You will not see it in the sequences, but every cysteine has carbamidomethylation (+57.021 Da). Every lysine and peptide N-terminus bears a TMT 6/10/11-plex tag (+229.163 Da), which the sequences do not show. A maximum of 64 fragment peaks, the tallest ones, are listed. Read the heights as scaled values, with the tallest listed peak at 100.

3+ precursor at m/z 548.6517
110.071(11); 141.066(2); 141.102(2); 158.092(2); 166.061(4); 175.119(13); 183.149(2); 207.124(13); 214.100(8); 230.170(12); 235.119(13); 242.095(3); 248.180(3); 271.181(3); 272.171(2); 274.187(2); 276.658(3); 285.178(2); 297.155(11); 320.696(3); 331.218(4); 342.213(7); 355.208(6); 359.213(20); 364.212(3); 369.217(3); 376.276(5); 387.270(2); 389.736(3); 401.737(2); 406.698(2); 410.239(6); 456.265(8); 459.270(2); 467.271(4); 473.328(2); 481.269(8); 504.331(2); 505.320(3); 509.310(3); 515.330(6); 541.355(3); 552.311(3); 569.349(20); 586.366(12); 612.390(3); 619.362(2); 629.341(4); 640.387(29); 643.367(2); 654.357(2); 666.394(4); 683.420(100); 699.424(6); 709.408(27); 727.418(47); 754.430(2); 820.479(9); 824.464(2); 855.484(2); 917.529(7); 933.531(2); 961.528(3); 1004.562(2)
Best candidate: EPLASPHPAQLVR (confident)
PTMs: only the fixed ones | Calculated mass: 1642.9358 Da | Mass error: -1.5 ppm | Bond coverage: 12 of 12 | Protein's organism: Mus musculus | Precursor neutral mass: 1642.933 Da | Order not shown by the fragments: none
Fragment annotation: 683.420 -> y_6, 727.418 -> b_5, 640.387 -> b_4, 709.408 -> b_5-H2O, 569.349 -> b_3, 359.213 -> b_1, 235.119 -> int PH, 175.119 -> y_1, 207.124 -> int PH-CO, 230.170 -> intact tag, 586.366 -> y_5, 297.155 -> int PAQ, 110.071 -> imm. H, 820.479 -> y_7, 456.265 -> b_2, 481.269 -> b_7^2, 917.529 -> y_8, 342.213 -> y_6^2, 515.330 -> y_4, 410.239 -> int PAQL, 699.424 -> a_5, 666.394 -> y_6-NH3, 331.218 -> a_1, 629.341 -> b_10^2, 541.355 -> a_3, 612.390 -> a_4, 961.528 -> b_7, 509.310 -> int PAQLV, 274.187 -> y_2, 387.270 -> y_3, 1004.562 -> y_9, 643.367 -> y_12^2, 824.464 -> b_6, 933.531 -> a_7, 459.270 -> y_8^2, 158.092 -> y_1-NH3

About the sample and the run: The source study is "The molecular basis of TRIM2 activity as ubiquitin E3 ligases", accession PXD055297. Species listed for the study: Homo sapiens and Mus musculus. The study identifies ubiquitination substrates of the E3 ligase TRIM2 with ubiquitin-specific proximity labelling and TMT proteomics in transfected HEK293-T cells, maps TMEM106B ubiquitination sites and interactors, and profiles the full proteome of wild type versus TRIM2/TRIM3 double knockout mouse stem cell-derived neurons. The proteins had been digested by trypsin. These are HCD spectra.